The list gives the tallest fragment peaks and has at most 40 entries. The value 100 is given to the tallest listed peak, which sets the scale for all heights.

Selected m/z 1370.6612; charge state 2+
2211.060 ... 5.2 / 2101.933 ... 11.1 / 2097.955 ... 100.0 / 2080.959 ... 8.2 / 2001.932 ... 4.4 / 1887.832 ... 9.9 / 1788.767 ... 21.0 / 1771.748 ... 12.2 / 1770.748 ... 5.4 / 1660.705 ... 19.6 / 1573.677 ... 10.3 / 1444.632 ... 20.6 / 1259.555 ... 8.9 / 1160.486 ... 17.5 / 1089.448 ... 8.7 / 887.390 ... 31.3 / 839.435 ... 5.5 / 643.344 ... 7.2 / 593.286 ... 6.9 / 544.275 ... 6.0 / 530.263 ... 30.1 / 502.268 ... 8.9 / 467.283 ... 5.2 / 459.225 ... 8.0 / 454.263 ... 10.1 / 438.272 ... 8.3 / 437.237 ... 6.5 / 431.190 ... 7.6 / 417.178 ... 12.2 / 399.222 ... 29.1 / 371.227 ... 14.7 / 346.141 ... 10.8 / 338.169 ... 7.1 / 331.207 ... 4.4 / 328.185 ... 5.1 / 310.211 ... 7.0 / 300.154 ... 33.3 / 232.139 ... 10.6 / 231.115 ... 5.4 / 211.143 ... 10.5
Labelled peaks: y2 232.139, y3 331.207, y5 593.286, y7 887.390, y9 1089.448, y10 1160.486, y11 1259.555, y13 1444.632, y14 1573.677, y15 1660.705, y16 1788.767, y17 1887.832, y19 2097.955, y20 2211.060, b3 300.154, b4 399.222, b5 530.263, b6 643.344, y16-H2O 1770.748, y16-NH3 1771.748, y19-NH3 2080.959, a4 371.227, a5 502.268, int IP 211.143, int VM 231.115, int PLV 310.211, int LDV 328.185, int DVM 346.141, int PLVQ 438.272, int LDVM 459.225
Peptide candidates:
1. ALDVMIPLVQSEGQVASDMYC[+45.9877]LVGR - 90%
Source protein: mitogen-activated protein kinase kinase kinase (MAP3K5, A0A8C0M897) | Location: 363-387 | Protein's organism: Canis lupus | Observed mass: 2739.308 Da

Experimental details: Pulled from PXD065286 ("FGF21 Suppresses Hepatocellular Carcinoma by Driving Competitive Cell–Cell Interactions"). The sample was obtained from Canis lupus familiaris. Recorded for this sample: strain: MDCK; material: cells; genotype: FLAG-tagged ASK1 stable expression with tetracycline-inducible Scrib shRNA; extract: biotin switch, anti-FLAG immunoprecipitation of ASK1, trypsin digest. The proteins underwent trypsin digestion. Data were collected on Q Exactive.